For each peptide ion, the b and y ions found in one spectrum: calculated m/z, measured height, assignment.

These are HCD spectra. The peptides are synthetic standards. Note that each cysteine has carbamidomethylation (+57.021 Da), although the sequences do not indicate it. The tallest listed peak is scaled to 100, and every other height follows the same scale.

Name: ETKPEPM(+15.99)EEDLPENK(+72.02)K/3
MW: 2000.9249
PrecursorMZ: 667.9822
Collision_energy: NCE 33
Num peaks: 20
147.113 4 y1
231.098 5 b2
344.187 44 y5 2+
347.229 9 y2
400.729 2 y6 2+
461.272 15 y3
585.288 5 b5
590.314 11 y4
601.748 1 b10 2+
687.367 100 y5
709.329 5 y11 2+
800.451 12 y6
829.376 6 b7
915.478 16 y7
936.948 1 y15 2+
958.419 4 b8
1044.521 5 y8
1173.563 6 y9
1202.488 12 b10
1315.572 1 b11

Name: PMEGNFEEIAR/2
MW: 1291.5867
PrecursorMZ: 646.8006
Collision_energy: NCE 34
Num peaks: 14
175.119 52 y1
229.101 30 b2
246.156 8 y2
358.143 12 b3
359.240 9 y3
415.165 5 b4
488.283 13 y4
529.208 2 b5
617.325 14 y5
764.394 19 y6
878.437 12 y7
935.458 55 y8
1064.501 100 y9
1195.541 64 y10

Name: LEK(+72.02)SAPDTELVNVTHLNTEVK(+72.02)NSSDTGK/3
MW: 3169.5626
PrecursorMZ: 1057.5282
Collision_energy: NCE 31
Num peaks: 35
147.113 21 y1
243.134 33 b2
254.124 1 y5 2+
305.182 5 y3
407.203 3 b7 2+
420.209 21 y4
443.250 63 b3
504.254 3 y9 2+
522.248 1 b9 2+
530.282 14 b4
594.273 15 y6
601.319 18 b5
708.316 6 y7
801.392 6 y14 2+
813.399 4 b7
853.933 67 b15 2+
901.450 2 y16 2+
908.432 16 y8
910.475 3 b16 2+
958.471 7 y17 2+
1008.006 8 y18 2+
1043.489 30 b9
1064.548 9 y19 2+
1179.593 12 y21 2+
1232.134 9 b21 2+
1237.106 10 y22 2+
1285.633 80 y23 2+
1321.151 14 y24 2+
1351.634 9 y12
1364.667 100 y25 2+
1464.718 9 y13
1464.725 9 y26 2+
1468.753 5 b13
1601.777 11 y14
1702.824 1 y15

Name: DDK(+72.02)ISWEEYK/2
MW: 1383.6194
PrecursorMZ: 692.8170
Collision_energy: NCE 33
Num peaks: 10
147.113 29 y1
231.061 10 b2
310.176 29 y2
316.150 18 b5 2+
431.177 100 b3
439.219 16 y3
568.261 11 y4
754.341 18 y5
841.373 77 y6
954.457 49 y7

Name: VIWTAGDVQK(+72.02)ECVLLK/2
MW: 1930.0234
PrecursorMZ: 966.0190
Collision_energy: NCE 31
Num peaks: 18
147.113 86 y1
213.160 100 b2
260.197 56 y2
373.281 66 y3
399.239 40 b3
472.349 20 y4
500.287 23 b4
571.324 7 b5
632.380 2 y5
730.348 5 b12 2+
743.372 25 b7
779.882 14 b13 2+
859.943 15 y14 2+
892.966 5 b15 2+
970.499 4 b9
1170.615 5 b10
1299.658 17 b11
1360.714 23 y11